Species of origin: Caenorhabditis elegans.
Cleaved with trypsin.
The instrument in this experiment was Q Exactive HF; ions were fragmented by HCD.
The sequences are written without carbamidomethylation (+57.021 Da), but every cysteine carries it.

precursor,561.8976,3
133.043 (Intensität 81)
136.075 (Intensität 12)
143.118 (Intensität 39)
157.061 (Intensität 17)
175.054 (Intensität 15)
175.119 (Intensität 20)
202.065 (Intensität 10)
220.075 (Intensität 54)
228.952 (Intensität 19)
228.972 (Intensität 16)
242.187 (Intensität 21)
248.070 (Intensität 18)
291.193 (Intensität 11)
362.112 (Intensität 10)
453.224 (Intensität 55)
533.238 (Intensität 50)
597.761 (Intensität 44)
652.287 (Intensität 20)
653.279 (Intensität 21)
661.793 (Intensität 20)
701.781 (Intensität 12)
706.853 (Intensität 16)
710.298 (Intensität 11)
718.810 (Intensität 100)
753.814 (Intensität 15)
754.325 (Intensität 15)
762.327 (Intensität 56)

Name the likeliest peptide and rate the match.
* CSNQECPRPGCYR: very strong, 99%

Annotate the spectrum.
133.04,a1
136.08,Imm-Y
175.12,y1
220.08,a2
248.07,b2
362.11,b3
453.22,y7^2
533.24,y8^2
597.76,y9^2
652.29,y5
653.28,y10-17^2
661.79,y10^2
710.30,y11-17^2
718.81,y11^2
753.81,y12-17^2
762.33,y12^2

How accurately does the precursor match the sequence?
The m/z should be 561.8977 in theory, so the error is -0.1 ppm.

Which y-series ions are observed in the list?
y1, y5, y7, y8, y9, y10, y11 and y12.

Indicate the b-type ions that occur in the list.
b2 and b3.